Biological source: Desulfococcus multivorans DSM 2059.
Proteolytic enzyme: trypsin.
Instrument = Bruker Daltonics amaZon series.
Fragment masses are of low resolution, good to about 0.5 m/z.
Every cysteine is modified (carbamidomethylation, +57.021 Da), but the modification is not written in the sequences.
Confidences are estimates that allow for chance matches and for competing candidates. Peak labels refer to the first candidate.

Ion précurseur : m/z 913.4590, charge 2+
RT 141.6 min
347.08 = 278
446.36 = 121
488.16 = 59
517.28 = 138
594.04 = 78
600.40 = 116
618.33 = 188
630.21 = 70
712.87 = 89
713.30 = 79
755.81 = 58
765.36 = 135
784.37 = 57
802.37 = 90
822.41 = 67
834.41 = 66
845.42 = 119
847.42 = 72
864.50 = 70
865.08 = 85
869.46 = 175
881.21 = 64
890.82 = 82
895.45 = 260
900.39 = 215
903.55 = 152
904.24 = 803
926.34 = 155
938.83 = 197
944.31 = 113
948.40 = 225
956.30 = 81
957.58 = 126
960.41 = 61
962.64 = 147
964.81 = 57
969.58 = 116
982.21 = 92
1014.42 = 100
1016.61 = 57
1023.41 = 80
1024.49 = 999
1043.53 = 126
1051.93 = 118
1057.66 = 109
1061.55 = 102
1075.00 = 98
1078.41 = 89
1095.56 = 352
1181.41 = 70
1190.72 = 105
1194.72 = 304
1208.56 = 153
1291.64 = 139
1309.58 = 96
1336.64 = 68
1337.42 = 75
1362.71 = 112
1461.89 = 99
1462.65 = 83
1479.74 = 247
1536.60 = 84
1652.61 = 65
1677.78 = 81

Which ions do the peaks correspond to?
347.08 is y3 +GDR; 517.28 is y5 +AV; 618.33 is y6 +T; 765.36 is y7 +F; 864.50 is y8 +V; 1024.49 is y9 +C; 1095.56 is y10 +A; 1194.72 is y11 +V; 834.41 is y16^2+; 802.37 is b9; 1061.55 is b11 +CV; 1208.56 is b12 +F; 1309.58 is b13 +T; 1479.74 is b15 +AV; 600.40 is y6-H2O; 847.42 is y8-NH3; 713.30 is b8-H2O; 784.37 is b9-H2O; 1043.53 is b11-H2O; 1291.64 is b13-H2O; 446.36 is y4 or b5; 1362.71 is y13-H2O or b14-H2O; 904.24 is p-H2O^2+

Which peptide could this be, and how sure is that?
ASADTSVVACVFTAVGDR, 99%

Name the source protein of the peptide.
6-oxocyclohex-1-ene-1-carbonyl-CoA hydratase (dsmv_3737, S7U671), residues 80 to 97.

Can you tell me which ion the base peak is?
The identity of the m/z 1024.49 peak is y9: the last 9 residues (CVFTAVGDR), charge 1+.

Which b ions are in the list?
b9, b11, b12, b13 and b15.